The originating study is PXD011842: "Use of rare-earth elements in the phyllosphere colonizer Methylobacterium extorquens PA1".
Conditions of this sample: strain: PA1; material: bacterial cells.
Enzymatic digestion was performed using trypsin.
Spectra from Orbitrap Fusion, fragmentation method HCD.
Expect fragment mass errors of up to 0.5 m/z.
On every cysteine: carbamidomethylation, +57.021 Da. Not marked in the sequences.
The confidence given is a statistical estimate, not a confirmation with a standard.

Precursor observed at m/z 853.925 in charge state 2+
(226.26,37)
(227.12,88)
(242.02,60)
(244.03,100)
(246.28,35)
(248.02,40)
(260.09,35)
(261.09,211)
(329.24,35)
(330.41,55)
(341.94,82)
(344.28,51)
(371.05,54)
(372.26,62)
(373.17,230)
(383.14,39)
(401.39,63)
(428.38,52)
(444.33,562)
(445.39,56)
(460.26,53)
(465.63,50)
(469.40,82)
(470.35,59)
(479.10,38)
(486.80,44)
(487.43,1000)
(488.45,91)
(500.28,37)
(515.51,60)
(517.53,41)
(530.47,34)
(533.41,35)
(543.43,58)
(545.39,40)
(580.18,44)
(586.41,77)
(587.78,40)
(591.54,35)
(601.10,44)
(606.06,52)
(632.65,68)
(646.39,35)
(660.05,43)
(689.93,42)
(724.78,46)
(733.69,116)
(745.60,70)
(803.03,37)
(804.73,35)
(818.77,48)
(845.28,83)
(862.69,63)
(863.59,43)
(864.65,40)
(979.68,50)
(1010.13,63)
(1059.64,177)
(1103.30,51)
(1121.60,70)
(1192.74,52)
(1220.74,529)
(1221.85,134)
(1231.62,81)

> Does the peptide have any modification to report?
No, none.

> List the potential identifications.
AGISFGKDDMVVPENK (very high)

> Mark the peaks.
mz,ion
244.03,y2-NH3
261.09,y2
329.24,b4
372.26,y3-H2O
373.17,y3-NH3
469.40,y4-H2O
487.43,y4
488.45,y4 iso1
533.41,b6
586.41,y5
689.93,y12^2
733.69,y13^2
845.28,parent-H2O^2
1121.60,b11
1220.74,b12
1221.85,b12 iso1
1231.62,y11

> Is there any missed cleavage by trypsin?
Yes, 1; the enzyme did not cut after K7.

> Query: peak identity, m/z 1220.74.
The identity of the m/z 1220.74 peak is b12: the first 12 residues (AGISFGKDDMVV), charge 1+.

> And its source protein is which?
DNA-directed RNA polymerase subunit beta' (rpoC, A9W8N9), residues 645 to 660.